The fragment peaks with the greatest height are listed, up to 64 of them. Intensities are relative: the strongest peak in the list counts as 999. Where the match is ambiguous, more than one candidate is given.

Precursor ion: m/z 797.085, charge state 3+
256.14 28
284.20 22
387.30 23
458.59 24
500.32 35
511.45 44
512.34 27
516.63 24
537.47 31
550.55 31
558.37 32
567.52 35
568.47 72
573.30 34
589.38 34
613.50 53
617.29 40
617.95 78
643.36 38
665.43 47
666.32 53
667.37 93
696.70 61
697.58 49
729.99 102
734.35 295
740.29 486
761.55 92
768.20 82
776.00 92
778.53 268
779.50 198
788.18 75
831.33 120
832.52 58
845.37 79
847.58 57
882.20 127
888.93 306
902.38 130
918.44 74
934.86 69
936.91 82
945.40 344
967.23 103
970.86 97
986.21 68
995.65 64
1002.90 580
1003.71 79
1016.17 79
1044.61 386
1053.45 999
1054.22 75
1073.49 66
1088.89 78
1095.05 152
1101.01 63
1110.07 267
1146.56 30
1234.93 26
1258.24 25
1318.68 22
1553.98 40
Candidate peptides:
1. GIITDLDNTLVGWDVK[Label:13C(6)15N(2)]EPTER[Label:13C(6)15N(4)] - very high, 99%
PTMs: a heavy SILAC label on K16 and a heavy SILAC label on R21
Chemical formula: C92[13C]12H167N21[15N]6O36
Theoretical neutral mass: 2388.2292 Da
Share of listed intensity explained: 56%
Protein: Hydrolase, HAD-superfamily, subfamily IIIA (NWMN_1500, A0A0H3KD20)
Protein positions: 32-52
Observed mass: 2388.233 Da
Explained peaks:
mz,ion
1053.45,y18++
1002.90,y17++
740.29,y19+++
1044.61,y18-H2O++
945.40,y16++
888.93,y15++
778.53,y20+++
1110.07,y19++
831.33,y14++
667.37,y11++
936.91,y16-H2O++ or y16-NH3++
617.95,y10++
613.50,b6
500.32,b5
589.38,y9++
256.14,a3
284.20,b3

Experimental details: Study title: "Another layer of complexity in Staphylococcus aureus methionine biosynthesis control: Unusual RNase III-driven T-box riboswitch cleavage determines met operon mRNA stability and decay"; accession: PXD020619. Organism(s): Staphylococcus aureus subsp. aureus str. Newman. Experimental condition: strain: Newman; material: cells; medium: chemically defined medium without methionine; treatment: methionine addition after methionine deprivation; dose: 10 mM methionine. The digesting enzyme was trypsin. Fragment masses are of low resolution, good to about 0.5 m/z.